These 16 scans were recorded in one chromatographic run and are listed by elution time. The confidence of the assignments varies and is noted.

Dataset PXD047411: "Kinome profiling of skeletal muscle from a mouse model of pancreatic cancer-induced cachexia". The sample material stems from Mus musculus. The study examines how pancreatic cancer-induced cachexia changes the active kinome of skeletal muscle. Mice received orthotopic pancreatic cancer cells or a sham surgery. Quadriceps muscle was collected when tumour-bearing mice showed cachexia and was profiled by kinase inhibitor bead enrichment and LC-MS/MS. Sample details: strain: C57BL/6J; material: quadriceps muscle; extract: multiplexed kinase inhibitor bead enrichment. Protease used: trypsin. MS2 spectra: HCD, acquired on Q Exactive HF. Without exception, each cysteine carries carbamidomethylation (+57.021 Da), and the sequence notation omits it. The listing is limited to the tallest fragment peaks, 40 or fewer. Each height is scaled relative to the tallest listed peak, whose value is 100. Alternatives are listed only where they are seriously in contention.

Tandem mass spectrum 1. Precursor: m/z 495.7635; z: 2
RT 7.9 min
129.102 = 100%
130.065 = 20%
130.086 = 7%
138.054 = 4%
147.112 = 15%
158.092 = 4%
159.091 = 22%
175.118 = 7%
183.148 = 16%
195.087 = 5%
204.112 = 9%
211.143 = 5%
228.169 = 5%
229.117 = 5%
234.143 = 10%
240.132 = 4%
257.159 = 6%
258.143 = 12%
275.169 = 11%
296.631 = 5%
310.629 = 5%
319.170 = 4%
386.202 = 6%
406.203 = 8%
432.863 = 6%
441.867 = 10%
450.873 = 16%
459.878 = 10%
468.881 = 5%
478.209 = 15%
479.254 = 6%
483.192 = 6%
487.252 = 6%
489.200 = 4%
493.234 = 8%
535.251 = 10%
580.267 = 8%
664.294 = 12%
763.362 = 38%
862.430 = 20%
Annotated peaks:
* 129.102 = y1-H2O
* 130.086 = y1-NH3
* 147.112 = y1
* 211.143 = b2-NH3
* 228.169 = b2
* 257.159 = y2-H2O
* 258.143 = y2-NH3
* 275.169 = y2
* 386.202 = y3-H2O
* 487.252 = precursor-NH3^2+
* 489.200 = internal VEME
* 535.251 = y4
* 664.294 = y5
* 763.362 = y6
* 862.430 = y7
Possible sequences:
1. KVVEMEQK | 0.99
Chemical formula: C42H75N11O14S
Precursor error: -9.2 ppm
Intensity explained: 54%
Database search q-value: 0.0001
Probable second peptide in the scan: HGSGSGHSSSYGQHGSGSGWSSSSGR/5 at m/z 496.21, with y1 175.118, b2 195.087, y3 319.170, y4 406.203, b6 483.192, y5 493.234, y6 580.267

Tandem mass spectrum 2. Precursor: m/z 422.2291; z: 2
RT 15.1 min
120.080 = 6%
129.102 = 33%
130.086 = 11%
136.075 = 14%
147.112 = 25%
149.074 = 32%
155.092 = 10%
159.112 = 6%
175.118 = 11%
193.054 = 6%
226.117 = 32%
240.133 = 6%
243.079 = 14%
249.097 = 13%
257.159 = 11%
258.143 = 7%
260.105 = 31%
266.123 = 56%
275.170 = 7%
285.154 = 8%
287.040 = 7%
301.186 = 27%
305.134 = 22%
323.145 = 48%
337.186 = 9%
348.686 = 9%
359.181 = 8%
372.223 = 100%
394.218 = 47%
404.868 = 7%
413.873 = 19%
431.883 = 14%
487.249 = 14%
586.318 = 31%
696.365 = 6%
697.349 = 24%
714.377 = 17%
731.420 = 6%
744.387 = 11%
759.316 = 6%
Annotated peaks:
* 129.102 = y1-H2O
* 130.086 = y1-NH3
* 147.112 = y1
* 159.112 = a2
* 301.186 = y3
* 697.349 = b7
* 744.387 = y7
Possible sequences:
1. VSDLQPGK | 0.65
2. VTSPSPQK | 0.15
Another sequence also explains some of the peaks.
Probable second peptide in the scan: MQVDPQK/2 at m/z 423.21, with b2 260.105, y2 275.170, y3 372.223, y4 487.249, y5 586.318, y6 714.377

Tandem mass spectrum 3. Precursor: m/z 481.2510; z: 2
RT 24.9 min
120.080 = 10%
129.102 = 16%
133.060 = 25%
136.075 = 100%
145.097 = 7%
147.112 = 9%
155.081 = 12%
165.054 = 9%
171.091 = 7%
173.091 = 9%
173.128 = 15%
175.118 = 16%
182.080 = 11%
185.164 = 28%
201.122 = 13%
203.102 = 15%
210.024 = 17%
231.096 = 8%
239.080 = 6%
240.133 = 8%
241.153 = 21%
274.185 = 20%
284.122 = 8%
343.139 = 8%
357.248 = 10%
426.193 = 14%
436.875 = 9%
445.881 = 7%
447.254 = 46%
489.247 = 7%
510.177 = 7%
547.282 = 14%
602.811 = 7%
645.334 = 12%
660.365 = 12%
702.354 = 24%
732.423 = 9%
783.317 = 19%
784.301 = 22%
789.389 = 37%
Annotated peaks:
* 145.097 = a2
* 155.081 = b2-H2O
* 173.091 = b2
* 175.118 = y1
* 274.185 = y2
* 284.122 = b3-H2O
* 547.282 = y5
* 660.365 = y6
Possible sequences:
1. ATELASDVR | 0.99
Chemical formula: C39H68N12O16
Precursor error: -0.2 ppm
Intensity explained: 15%
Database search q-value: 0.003

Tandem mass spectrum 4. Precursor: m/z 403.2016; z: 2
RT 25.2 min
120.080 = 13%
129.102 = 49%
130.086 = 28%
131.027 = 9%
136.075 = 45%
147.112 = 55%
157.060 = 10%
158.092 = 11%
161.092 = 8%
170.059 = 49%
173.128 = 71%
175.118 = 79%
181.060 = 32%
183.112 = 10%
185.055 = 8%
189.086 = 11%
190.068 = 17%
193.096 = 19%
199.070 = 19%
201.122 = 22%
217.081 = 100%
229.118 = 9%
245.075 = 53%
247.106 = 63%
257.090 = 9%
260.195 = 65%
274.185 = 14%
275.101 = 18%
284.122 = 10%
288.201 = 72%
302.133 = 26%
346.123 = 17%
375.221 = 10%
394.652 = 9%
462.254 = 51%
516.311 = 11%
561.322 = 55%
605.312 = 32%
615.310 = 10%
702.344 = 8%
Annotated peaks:
* 129.102 = y1-H2O
* 130.086 = y1-NH3
* 147.112 = y1
* 217.081 = a2
* 245.075 = b2
* 260.195 = y2
* 284.122 = internal VSD-H2O
* 302.133 = internal VSD
* 375.221 = y3
* 462.254 = y4
* 561.322 = y5
Possible sequences:
1. DEVSDLK | 0.99
Chemical formula: C33H56N8O15
Precursor error: +2.6 ppm
Intensity explained: 42%
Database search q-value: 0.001

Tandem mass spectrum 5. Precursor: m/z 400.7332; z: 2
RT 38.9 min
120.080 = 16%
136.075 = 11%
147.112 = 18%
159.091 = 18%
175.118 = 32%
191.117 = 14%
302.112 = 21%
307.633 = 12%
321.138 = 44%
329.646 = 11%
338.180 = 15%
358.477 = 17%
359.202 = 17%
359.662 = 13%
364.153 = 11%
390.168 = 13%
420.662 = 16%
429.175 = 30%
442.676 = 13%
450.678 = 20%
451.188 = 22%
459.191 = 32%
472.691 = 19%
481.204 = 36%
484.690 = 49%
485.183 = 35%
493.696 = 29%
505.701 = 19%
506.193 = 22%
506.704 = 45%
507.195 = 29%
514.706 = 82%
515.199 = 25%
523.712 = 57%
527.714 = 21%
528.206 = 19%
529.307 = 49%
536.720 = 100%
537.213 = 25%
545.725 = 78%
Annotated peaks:
* 175.118 = y1
* 359.202 = y3
* 529.307 = y5
Possible sequences:
1. TGIGLPSR | 0.90
Chemical formula: C34H61N11O11
Precursor error: -4.2 ppm
Intensity explained: 9%
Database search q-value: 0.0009

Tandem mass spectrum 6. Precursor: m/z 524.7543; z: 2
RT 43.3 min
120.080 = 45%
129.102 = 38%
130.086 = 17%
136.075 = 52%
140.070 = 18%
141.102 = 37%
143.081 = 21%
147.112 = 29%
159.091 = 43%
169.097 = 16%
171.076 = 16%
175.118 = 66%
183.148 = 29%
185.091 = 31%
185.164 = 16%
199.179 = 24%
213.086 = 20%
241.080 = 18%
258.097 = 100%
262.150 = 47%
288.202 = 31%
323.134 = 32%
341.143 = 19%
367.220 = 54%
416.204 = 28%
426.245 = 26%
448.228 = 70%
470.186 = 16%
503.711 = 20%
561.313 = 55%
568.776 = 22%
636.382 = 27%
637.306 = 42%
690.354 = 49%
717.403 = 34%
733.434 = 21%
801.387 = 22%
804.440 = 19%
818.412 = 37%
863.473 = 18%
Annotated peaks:
* 159.091 = Imm-W
* 175.118 = y1
* 213.086 = b2-H2O
* 262.150 = y2
* 341.143 = b3-H2O
* 448.228 = y3
* 470.186 = b4-H2O
* 561.313 = y4
* 690.354 = y5
* 801.387 = y6-NH3
* 818.412 = y6
Possible sequences:
1. ETQELWSR | 0.99
Chemical formula: C45H69N13O16
Precursor error: -4.3 ppm
Intensity explained: 34%
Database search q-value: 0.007

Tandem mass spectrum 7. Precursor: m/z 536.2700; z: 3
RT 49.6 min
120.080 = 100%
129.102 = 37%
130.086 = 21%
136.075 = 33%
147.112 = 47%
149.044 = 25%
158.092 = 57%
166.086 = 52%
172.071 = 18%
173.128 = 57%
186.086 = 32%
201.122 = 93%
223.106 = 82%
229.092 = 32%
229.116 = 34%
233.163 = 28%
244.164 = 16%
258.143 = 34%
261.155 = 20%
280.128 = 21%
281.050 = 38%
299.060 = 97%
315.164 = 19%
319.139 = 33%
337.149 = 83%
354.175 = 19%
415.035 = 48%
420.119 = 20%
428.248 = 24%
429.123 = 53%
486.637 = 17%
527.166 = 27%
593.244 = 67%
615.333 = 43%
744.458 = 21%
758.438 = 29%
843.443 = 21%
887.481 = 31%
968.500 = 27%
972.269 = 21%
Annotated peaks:
* 136.075 = Imm-Y
* 158.092 = y1-NH3
* 593.244 = y5
Possible sequences:
1. ILSHIYSSLGCNSR | 0.60

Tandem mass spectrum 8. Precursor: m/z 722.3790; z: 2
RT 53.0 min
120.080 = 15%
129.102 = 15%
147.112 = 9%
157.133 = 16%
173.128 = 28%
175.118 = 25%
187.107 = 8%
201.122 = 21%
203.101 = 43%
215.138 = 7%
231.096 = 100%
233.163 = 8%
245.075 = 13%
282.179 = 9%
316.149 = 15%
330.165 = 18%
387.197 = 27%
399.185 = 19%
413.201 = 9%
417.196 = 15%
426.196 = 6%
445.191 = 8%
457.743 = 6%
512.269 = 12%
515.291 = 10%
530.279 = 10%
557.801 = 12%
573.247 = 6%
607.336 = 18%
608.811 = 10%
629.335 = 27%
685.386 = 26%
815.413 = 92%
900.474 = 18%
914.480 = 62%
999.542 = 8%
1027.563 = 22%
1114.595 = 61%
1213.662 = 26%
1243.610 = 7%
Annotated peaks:
* 175.118 = y1
* 187.107 = internal VS
* 203.101 = a2
* 231.096 = b2
* 330.165 = b3
* 387.197 = y3
* 399.185 = b4-H2O
* 417.196 = b4
* 457.743 = y7^2+
* 512.269 = b5-H2O
* 515.291 = y4
* 530.279 = b5
* 557.801 = y9^2+
* 607.336 = y10^2+
* 629.335 = y5
* 815.413 = y6
* 914.480 = y7
* 1027.563 = y8
* 1114.595 = y9
* 1213.662 = y10
Possible sequences:
1. TEVSLVWNKPDR | 0.99
Chemical formula: C64H102N18O20
Precursor error: -5.8 ppm
Intensity explained: 70%
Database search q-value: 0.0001
Probable second peptide in the scan: SLDEVSQPAQELK/2 at m/z 722.37, with y1 147.112, b2 201.122, b3 316.149, b4 445.191, y6 685.386, y8 900.474, y9 999.542, y11 1243.610

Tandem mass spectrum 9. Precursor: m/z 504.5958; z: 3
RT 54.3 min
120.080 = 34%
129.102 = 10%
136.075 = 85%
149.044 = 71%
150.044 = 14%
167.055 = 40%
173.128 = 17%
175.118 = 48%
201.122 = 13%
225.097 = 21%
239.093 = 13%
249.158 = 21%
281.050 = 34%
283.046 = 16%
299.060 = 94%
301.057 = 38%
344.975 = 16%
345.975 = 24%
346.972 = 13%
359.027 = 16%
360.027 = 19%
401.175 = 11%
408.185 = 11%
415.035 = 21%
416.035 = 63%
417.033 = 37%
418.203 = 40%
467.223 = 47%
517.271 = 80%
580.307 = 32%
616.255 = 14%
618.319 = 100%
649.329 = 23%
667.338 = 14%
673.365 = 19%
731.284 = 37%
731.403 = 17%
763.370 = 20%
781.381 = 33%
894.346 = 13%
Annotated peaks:
* 175.118 = y1
* 225.097 = b2
* 401.175 = y3-NH3
* 418.203 = y3
* 467.223 = b4
* 517.271 = y4
* 580.307 = b5
* 618.319 = y5
* 649.329 = b6-H2O
* 667.338 = b6
* 731.403 = y6
* 763.370 = b7-H2O
* 781.381 = b7
Possible sequences:
1. HSLELSNLTVQDR | 0.99
Chemical formula: C63H106N20O23
Precursor error: -5.5 ppm
Intensity explained: 38%
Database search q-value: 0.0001

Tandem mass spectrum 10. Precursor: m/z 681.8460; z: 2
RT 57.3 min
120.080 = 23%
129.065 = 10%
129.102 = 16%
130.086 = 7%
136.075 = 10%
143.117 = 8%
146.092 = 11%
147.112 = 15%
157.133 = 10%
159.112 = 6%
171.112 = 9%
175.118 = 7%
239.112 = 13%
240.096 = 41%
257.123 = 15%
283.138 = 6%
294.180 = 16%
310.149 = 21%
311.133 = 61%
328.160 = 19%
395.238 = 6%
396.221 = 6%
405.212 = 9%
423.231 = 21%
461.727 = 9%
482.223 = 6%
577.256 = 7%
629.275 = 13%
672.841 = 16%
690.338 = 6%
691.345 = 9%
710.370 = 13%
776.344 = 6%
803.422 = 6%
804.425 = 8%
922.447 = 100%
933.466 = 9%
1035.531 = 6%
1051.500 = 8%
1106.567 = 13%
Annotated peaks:
* 120.080 = Imm-F
* 129.102 = y1-H2O
* 130.086 = y1-NH3
* 147.112 = y1
* 239.112 = b2-H2O
* 240.096 = b2-NH3
* 257.123 = b2
* 294.180 = y2
* 310.149 = b3-H2O
* 311.133 = b3-NH3
* 328.160 = b3
* 405.212 = y3-H2O
* 461.727 = y8^2+
* 629.275 = internal PDSTVE
* 672.841 = precursor-H2O^2+
* 710.370 = y6
* 922.447 = y8
* 1035.531 = y9
* 1051.500 = b10-H2O
* 1106.567 = y10
Possible sequences:
1. QQAIPDSTVEFK | 0.99
Chemical formula: C60H95N15O21
Precursor error: -3.8 ppm
Intensity explained: 72%
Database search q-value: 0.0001

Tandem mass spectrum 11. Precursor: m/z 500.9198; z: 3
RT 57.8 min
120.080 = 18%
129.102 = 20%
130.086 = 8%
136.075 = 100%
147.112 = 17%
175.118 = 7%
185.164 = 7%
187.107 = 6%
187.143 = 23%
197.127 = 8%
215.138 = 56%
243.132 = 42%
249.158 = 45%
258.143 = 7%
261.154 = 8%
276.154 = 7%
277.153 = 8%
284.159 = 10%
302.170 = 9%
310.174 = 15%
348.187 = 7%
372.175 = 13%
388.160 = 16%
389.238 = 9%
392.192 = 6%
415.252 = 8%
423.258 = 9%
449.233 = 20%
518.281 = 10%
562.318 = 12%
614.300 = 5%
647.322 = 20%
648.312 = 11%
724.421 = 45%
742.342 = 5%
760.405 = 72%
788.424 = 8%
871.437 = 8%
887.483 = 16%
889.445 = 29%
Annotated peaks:
* 120.080 = Imm-F
* 129.102 = y1-H2O
* 130.086 = y1-NH3
* 136.075 = Imm-Y
* 147.112 = y1
* 261.154 = y2
* 284.159 = internal ITS-H2O
* 302.170 = internal ITS
* 348.187 = y3
* 388.160 = b3
* 449.233 = y4
* 562.318 = y5
* 648.312 = b5
Possible sequences:
1. SYHIFYQITSNK | 0.99
Chemical formula: C70H101N17O20
Precursor error: -2.2 ppm
Intensity explained: 34%
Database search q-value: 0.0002
Probable second peptide in the scan: LEIEELEK/2 at m/z 501.77, with b2 243.132, y2 276.154, y3 389.238, y4 518.281, b5 614.300, y5 647.322, y6 760.405, y7 889.445

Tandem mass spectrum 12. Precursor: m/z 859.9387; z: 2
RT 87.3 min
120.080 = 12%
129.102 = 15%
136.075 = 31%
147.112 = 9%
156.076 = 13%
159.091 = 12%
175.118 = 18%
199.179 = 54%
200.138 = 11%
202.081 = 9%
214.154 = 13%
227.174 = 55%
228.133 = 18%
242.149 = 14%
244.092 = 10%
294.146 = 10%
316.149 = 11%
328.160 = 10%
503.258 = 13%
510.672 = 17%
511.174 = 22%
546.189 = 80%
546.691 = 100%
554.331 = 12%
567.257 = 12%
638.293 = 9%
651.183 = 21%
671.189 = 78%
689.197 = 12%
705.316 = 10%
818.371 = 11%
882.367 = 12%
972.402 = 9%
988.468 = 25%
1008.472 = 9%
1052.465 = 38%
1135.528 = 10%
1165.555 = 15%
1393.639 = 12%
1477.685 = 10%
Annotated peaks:
* 129.102 = y1-H2O
* 147.112 = y1
* 159.091 = Imm-W
* 199.179 = a2
* 227.174 = b2
* 294.146 = y2
* 328.160 = internal VNN
* 503.258 = y4-CH4SO
* 554.331 = b5
* 567.257 = y4
* 638.293 = y5
* 882.367 = y7
* 988.468 = y9-CH4SO
* 1052.465 = y9
* 1165.555 = y10
* 1393.639 = y12
Possible sequences:
1. IIVNNLGIDEASWM(+15.99)K | 0.99
Chemical formula: C76H123N19O24S
Precursor error: -4.7 ppm
Intensity explained: 36%
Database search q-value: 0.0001

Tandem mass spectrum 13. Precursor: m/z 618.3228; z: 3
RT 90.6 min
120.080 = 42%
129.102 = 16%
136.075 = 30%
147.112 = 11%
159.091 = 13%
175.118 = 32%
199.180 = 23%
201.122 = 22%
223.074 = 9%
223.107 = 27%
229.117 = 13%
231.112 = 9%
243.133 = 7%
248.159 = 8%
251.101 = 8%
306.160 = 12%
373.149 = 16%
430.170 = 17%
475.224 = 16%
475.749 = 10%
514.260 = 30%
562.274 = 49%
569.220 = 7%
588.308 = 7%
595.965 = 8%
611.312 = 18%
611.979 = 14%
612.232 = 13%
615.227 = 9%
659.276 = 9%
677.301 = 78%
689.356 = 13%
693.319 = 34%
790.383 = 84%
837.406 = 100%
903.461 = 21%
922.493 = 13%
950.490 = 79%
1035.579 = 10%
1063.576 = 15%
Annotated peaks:
* 175.118 = y1
* 201.122 = internal LD-CO
* 229.117 = internal LD
* 243.133 = internal LE
* 306.160 = b5^2+
* 475.749 = b8^2+
* 514.260 = b4
* 562.274 = y5
* 611.312 = b5
* 677.301 = y6
* 790.383 = y7
* 837.406 = b7
* 903.461 = y8
* 922.493 = a8
* 950.490 = b8
* 1035.579 = a9
* 1063.576 = b9
Possible sequences:
1. DRLEPPELILDANMAR | 0.99
Chemical formula: C79H133N23O26S
Precursor error: -2.5 ppm
Intensity explained: 62%
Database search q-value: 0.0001

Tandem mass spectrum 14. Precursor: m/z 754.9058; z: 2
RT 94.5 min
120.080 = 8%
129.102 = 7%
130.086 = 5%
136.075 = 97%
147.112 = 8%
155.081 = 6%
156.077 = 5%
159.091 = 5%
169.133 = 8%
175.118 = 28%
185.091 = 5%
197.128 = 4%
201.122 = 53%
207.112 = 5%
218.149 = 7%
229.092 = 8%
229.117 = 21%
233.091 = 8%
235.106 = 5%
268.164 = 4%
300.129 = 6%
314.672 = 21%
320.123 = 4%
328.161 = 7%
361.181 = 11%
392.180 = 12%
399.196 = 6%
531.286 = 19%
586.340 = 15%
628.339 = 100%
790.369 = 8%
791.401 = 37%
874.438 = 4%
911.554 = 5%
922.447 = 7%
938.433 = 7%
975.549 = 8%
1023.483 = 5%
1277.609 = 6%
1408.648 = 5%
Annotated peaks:
* 129.102 = y1-H2O
* 130.086 = y1-NH3
* 136.075 = Imm-Y
* 147.112 = y1
* 201.122 = y2-NH3
* 218.149 = y2
* 233.091 = b2-H2O
* 320.123 = b3-H2O
* 586.340 = y11^2+
* 911.554 = y9-CH4SO
* 975.549 = y9
Possible sequences:
1. YSSPVDM(+15.99)LGIVLAK | 0.90
Chemical formula: C68H113N15O21S
Precursor error: +0.9 ppm
Intensity explained: 37%
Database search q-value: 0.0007

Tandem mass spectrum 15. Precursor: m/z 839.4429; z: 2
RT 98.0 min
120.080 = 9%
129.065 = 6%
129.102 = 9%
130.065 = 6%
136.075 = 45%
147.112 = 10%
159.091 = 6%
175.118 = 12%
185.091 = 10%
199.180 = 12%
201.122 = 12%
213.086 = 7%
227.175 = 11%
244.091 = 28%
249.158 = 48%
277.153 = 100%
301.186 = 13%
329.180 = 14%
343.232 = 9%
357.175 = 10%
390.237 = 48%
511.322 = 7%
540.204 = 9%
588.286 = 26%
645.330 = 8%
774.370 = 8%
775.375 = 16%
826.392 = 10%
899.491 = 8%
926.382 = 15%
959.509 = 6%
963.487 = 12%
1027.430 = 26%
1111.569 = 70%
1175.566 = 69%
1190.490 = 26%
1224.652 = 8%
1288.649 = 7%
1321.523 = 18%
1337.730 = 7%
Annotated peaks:
* 136.075 = Imm-Y
* 175.118 = y1
* 185.091 = internal PD-CO
* 199.180 = internal IL-CO
* 213.086 = internal PD
* 227.175 = internal IL
* 249.158 = a2
* 277.153 = b2
* 357.175 = internal NIE
* 390.237 = b3
* 588.286 = y10^2+
* 899.491 = y8-CH4SO
* 963.487 = y8
* 1111.569 = y10-CH4SO
* 1175.566 = y10
* 1224.652 = y11-CH4SO
* 1288.649 = y11
* 1337.730 = y12-CH4SO
Possible sequences:
1. YILLPDAM(+15.99)NIELTR | 0.90
Chemical formula: C75H124N18O23S
Precursor error: -5.7 ppm
Intensity explained: 65%
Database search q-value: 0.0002

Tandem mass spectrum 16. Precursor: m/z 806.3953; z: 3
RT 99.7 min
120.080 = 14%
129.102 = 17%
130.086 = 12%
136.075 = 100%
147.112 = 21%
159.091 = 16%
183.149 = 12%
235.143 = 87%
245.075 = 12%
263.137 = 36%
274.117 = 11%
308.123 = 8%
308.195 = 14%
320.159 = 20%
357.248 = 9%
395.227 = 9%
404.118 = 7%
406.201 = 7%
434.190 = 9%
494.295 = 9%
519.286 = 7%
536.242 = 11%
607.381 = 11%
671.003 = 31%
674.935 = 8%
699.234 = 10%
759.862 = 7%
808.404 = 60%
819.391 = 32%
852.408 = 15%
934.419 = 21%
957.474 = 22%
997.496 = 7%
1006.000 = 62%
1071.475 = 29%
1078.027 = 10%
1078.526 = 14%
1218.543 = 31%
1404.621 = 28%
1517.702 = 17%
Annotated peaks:
* 120.080 = Imm-F
* 136.075 = Imm-Y
* 159.091 = Imm-W
* 235.143 = a2
* 263.137 = b2
* 308.123 = internal YGS
* 308.195 = internal PPI
* 320.159 = b3
* 395.227 = internal SPPI
* 406.201 = y4
* 494.295 = internal PPISV
* 519.286 = y5
* 536.242 = y10^2+
* 607.381 = internal PPISVL
* 819.391 = y8
* 852.408 = y15^2+
* 934.419 = y9
* 957.474 = y17^2+
* 997.496 = b18-H2O^2+
* 1006.000 = y18^2+
* 1071.475 = y10
* 1078.027 = y20^2+
* 1078.526 = y20^2+ 13C
* 1218.543 = y11
* 1404.621 = y12
* 1517.702 = y13
Possible sequences:
1. VYGSPPISVLWFHDGNEISSGR | 0.99
Chemical formula: C110H161N29O33
Precursor error: -7.1 ppm
Intensity explained: 74%
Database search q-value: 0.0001